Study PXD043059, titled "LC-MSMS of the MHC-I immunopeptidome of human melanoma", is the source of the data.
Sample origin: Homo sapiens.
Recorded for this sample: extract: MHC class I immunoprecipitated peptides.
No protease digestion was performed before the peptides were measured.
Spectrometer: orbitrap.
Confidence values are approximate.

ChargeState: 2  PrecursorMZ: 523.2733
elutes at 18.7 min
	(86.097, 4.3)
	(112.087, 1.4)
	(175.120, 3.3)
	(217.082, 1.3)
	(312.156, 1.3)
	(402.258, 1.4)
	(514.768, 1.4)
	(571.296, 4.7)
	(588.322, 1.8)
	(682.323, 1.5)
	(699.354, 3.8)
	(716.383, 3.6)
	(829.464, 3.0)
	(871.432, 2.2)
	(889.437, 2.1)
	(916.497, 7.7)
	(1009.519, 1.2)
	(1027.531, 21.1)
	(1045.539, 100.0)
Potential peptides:
* ESIQGEARR: 0.99
Mods: none; Molecular formula: C41H72N16O16; Calculated mass: 1044.5312 Da; Error: +0.8 ppm; Intensity explained: 84%; Backbone bonds with an ion: 6 of 8; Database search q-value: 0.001
Peaks accounted for:
175.12 y1
402.26 y3
588.32 y5
716.38 y6
829.46 y7
916.50 y8
217.08 b2
871.43 b8
571.30 y5-17
699.35 y6-17
312.16 b3-18
1045.54 precursor
86.10 imm. L/I
112.09 imm. R-17